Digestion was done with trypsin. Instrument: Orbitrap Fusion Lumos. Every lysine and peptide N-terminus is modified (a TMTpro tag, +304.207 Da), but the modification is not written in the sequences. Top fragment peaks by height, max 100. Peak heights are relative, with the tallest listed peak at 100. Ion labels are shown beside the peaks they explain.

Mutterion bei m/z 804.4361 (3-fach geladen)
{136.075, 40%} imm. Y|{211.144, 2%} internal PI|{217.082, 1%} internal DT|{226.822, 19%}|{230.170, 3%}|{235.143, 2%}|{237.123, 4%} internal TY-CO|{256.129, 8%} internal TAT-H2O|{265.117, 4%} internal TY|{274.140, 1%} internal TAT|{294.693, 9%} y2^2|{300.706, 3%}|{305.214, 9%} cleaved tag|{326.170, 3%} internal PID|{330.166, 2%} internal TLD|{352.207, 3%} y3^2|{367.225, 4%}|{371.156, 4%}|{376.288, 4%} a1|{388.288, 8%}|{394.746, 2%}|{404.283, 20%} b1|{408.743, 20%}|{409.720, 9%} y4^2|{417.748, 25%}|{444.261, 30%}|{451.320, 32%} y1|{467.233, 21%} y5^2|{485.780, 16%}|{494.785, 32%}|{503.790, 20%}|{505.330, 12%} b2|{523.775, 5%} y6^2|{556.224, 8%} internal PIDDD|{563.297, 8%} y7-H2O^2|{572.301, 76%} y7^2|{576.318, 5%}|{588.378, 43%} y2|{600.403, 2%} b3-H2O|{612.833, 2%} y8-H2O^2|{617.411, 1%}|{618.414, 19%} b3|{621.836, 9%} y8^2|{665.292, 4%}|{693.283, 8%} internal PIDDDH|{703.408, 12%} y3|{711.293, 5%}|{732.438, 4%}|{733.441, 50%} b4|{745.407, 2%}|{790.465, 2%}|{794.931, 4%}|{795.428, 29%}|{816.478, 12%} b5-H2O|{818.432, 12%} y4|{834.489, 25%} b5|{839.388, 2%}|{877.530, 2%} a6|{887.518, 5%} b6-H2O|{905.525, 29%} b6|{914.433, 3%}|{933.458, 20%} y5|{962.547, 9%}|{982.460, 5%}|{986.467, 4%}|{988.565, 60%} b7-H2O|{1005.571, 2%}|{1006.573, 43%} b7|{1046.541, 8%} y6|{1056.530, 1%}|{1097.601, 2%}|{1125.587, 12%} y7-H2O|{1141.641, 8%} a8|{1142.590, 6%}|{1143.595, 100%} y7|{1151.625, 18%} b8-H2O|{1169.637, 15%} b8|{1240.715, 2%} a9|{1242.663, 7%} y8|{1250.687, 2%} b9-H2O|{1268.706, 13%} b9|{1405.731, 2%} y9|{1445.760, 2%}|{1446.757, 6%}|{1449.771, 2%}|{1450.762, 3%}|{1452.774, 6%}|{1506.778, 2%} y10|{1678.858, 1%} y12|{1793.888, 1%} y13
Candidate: VTLDTATYVPIDDDHK
Est. probability: 99%
PTMs: only the fixed ones
Chemical formula: C95[13C]14H173N21[15N]4O35
Error: -0.5 ppm
Explained intensity: 73%
Cleavages seen: 15 of 15
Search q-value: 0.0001
Precursor neutral mass: 2410.286 Da
Order not shown by the fragments: none